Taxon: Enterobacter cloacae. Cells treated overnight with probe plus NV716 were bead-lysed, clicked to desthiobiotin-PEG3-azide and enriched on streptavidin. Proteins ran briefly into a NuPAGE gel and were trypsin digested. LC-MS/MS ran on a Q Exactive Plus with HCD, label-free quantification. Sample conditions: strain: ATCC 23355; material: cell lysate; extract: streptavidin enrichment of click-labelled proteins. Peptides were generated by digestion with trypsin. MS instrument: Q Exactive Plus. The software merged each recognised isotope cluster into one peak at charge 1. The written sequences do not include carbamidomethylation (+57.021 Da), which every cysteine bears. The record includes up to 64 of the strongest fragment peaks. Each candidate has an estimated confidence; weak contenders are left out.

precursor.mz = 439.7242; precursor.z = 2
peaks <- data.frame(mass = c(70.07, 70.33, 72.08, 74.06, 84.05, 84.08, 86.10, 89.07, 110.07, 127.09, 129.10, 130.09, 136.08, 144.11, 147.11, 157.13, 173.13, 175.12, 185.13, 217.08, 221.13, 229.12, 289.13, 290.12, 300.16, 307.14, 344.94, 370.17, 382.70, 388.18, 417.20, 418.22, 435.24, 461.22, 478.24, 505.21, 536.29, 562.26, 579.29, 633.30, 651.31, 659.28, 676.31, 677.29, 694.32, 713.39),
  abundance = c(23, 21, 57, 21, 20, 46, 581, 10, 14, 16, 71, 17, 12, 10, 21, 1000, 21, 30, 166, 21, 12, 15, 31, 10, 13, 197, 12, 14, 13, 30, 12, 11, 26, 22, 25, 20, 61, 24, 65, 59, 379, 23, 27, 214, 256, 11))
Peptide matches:
  AIDTK(carb)CK | very likely
Chemical formula: C35H63N11O13S
Calculated monoisotopic mass: 877.4328 Da
Error: +1.2 ppm
Matched intensity: 77%
Cleavages seen: 5 of 6
Organism: Enterobacter cloacae
Neutral mass: 877.434 Da
Identified fragments: y1+ at 147.11, y2+ at 307.14, y3+ at 478.24, y4+ at 579.29, y5+ at 694.32, b2+ at 185.13, b3+ at 300.16, y1-H2O+ at 129.10, y1-NH3+ at 130.09, y2-H2O+ at 289.13, y2-NH3+ at 290.12, y3-NH3+ at 461.22, y4-NH3+ at 562.26, y5-H2O+ at 676.31, y5-NH3+ at 677.29, a2+ at 157.13, internal-DT at 217.08, internal-ID at 229.12, internal-DTK(carb)-H2O at 370.17, internal-DTK(carb) at 388.18, imm. T at 74.06, imm. K-NH3 at 84.08, imm. L/I at 86.10